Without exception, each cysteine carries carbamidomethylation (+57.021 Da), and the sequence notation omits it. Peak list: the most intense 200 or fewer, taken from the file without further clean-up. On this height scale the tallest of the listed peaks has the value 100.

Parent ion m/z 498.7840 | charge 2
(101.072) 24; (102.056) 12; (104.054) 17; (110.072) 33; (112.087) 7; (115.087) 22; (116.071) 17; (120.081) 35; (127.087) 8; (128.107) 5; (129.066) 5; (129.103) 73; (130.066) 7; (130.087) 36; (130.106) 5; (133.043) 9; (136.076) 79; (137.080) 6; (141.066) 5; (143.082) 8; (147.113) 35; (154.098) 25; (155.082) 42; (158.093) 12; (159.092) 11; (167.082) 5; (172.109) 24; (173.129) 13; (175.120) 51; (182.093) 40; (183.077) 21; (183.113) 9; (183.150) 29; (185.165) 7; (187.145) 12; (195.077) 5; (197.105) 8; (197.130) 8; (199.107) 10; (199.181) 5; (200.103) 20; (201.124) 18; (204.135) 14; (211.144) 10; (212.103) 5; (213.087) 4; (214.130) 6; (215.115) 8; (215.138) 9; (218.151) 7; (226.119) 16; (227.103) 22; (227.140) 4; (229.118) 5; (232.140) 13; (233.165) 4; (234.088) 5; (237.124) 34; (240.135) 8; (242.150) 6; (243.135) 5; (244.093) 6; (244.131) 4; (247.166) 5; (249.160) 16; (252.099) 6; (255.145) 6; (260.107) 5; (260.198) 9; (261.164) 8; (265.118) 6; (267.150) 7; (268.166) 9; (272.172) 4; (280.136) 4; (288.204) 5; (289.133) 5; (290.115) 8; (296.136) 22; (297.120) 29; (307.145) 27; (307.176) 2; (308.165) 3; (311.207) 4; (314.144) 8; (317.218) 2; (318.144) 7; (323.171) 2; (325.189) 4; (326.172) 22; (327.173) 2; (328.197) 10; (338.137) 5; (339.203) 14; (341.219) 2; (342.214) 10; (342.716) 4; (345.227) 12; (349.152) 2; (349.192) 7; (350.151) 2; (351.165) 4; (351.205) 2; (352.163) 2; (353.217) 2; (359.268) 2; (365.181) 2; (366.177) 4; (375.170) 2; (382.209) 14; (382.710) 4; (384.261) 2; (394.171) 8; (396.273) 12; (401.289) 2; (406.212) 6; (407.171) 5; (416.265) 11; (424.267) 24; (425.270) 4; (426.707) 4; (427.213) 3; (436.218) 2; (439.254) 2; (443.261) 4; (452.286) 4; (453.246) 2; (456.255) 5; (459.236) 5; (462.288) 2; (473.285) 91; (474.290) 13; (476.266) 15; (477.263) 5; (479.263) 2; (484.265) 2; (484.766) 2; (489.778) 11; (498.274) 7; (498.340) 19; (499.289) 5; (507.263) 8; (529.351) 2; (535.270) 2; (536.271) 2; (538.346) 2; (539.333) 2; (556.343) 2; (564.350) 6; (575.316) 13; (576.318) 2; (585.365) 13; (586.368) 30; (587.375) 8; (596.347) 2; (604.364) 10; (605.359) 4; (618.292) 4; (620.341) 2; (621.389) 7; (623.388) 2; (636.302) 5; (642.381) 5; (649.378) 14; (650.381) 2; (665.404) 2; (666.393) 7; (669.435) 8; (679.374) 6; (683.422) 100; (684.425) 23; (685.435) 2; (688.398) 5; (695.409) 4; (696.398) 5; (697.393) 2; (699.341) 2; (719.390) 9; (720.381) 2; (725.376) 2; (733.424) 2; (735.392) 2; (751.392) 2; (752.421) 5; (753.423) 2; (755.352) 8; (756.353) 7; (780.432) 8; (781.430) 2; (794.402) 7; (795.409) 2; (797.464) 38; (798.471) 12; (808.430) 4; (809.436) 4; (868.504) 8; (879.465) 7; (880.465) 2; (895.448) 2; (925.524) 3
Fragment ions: 101.072 a1; 112.087 Imm-R-NH3; 158.093 y1-NH3; 172.109 a2; 175.120 y1; 182.093 b2-H2O; 183.077 b2-NH3; 200.103 b2; 214.130 y2-H2O; 215.115 y2-NH3; 232.140 y2; 242.150 internal LGA; 268.166 internal PLG; 296.136 b3-H2O; 297.120 b3-NH3; 314.144 b3; 325.189 internal NPL; 328.197 y3-NH3; 339.203 internal PLGA; 342.214 y7^2; 342.716 y7^2+i; 345.227 y3; 382.209 internal NPLG; 394.171 b4-NH3; 416.265 y4; 452.286 internal PLGAI; 456.255 y5-NH3; 473.285 y5; 474.290 y5+i; 489.778 precursor-H2O^2; 507.263 b5-NH3; 586.368 y6; 587.375 y6+i; 666.393 y7-NH3; 683.422 y7; 684.425 y7+i; 780.432 y8-NH3; 781.430 y8-NH3+i; 797.464 y8; 798.471 y8+i; 868.504 y9
Candidate peptides: {"QANPLGAIGR": "99%"}
Modified residues: none
Calculated monoisotopic mass: 995.5512 Da
Backbone bonds with an ion: 9 of 9
Protein: GYF domain-containing protein (NCU09657, Q7S266)
Organism: Neurospora crassa
Neutral mass: 995.553 Da
Order not shown by the fragments: none

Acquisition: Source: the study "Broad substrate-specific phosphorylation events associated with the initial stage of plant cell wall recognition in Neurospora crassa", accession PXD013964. Sample source (organism): Neurospora crassa. Sample conditions: strain: FGSC 2489; genotype: wild type; medium: Vogel's salts, pre-grown on 2% sucrose; treatment: cellobiose; dose: 0.5%; time: 2 minute. Cleaved with trypsin. Recorded on Q Exactive.